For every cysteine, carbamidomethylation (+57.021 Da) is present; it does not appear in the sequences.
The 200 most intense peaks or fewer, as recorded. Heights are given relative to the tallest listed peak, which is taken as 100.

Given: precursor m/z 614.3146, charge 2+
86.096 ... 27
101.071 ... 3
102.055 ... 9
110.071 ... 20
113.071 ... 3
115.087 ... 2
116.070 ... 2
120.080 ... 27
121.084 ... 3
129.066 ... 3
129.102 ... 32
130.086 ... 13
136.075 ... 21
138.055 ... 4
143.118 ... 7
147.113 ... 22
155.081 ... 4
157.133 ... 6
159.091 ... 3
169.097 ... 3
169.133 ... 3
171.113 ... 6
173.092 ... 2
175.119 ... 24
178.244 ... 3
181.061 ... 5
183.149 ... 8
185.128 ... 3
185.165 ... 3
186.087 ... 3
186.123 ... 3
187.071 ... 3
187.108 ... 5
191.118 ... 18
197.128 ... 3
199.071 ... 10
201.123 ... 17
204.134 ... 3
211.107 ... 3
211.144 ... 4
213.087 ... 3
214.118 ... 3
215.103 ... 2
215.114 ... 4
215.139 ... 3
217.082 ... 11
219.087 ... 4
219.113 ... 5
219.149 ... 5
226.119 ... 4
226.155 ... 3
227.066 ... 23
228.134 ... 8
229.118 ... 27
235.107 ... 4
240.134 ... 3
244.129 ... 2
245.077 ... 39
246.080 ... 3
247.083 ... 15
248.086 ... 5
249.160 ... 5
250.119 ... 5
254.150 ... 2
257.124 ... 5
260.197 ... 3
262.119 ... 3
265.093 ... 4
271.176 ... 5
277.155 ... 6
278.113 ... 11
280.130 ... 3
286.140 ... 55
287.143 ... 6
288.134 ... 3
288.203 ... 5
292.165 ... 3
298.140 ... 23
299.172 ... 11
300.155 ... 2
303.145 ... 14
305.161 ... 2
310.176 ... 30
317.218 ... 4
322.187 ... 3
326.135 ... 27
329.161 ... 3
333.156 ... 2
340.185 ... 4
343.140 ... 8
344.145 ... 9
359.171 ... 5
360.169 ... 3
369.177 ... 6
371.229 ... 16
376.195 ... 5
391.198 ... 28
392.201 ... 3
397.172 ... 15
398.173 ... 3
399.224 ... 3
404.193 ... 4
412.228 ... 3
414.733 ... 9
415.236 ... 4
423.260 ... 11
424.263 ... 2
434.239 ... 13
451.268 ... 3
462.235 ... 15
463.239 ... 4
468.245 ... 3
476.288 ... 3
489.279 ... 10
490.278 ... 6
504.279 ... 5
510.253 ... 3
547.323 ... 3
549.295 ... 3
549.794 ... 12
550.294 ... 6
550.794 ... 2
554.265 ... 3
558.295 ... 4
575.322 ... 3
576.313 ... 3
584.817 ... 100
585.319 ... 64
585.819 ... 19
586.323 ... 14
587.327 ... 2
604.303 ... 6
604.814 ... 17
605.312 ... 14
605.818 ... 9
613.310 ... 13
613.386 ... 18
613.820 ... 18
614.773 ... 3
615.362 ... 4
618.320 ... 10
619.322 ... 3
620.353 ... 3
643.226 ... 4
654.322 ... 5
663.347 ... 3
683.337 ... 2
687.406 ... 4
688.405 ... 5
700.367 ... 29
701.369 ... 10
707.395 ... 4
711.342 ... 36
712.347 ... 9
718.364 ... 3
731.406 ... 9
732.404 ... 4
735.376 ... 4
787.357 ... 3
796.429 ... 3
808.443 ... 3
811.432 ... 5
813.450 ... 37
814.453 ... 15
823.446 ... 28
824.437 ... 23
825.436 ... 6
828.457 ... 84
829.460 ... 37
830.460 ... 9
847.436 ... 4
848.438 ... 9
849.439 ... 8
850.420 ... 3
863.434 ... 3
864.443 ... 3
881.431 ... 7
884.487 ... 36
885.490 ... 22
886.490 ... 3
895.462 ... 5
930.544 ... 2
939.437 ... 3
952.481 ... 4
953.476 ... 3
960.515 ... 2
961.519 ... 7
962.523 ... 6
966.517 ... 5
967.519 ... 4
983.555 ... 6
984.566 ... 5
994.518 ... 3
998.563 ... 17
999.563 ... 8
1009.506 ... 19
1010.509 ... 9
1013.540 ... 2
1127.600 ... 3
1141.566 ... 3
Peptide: EDVALNYIYK
P(correct): 99%
Modified residues: none
Chemical formula: C57H86N12O18
Theoretical neutral mass: 1226.6183 Da
Precursor error: -3.0 ppm
Share of listed intensity explained: 29%
Backbone bonds with an ion: 8 of 9
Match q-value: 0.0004
Observed mass: 1226.615 Da
Assigned peaks: imm. L/I (86.096), a1 (102.055), y1-H2O (129.102), y1-NH3 (130.086), imm. Y (136.075), y1 (147.113), a2 (217.082), b2-H2O (227.066), b2 (245.077), b2 M+1 (246.080), y2-H2O (292.165), ALN internal (299.172), y2 (310.176), b3-H2O (326.135), b3 (344.145), LNY internal (391.198), LNY internal M+1 (392.201), b4-H2O (397.172), b4-H2O M+1 (398.173), y3 (423.260), y3 M+1 (424.263), ALNY internal (462.235), ALNY internal M+1 (463.239), LNYI internal (504.279), b5-H2O (510.253), y9^2 (549.794), y9^2 M+1 (550.294), y9^2 M+2 (550.794), NYIY internal (554.265), y5-NH3 (683.337), y5 (700.367), y5 M+1 (701.369), b7-H2O (787.357), y6-NH3 (796.429), y6 (813.450), y6 M+1 (814.453), y7 (884.487), y7 M+1 (885.490), y7 M+2 (886.490), y8 (983.555), y8 M+1 (984.566)
Apparently also in the isolation window: VEGLPLEISNR, charge 2, m/z 613.84; its peaks: y1 (175.119), b2 (229.118), b3 (286.140), y3 (376.195), b4 (399.224), y4 (489.279), y5 (618.320), y6 (731.406), y7 (828.457), y9 (998.563), y10 (1127.600)

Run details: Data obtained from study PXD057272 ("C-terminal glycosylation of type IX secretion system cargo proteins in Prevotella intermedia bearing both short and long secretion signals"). Source species: Prevotella intermedia ATCC 25611 = DSM 20706. Sample conditions: strain: ATCC 25611; medium: brain-heart infusion and tryptic soy broth with hemin, vitamin K and cysteine; time: 24 h growth. Digestion was done with trypsin. The instrument in this experiment was Orbitrap Fusion Lumos.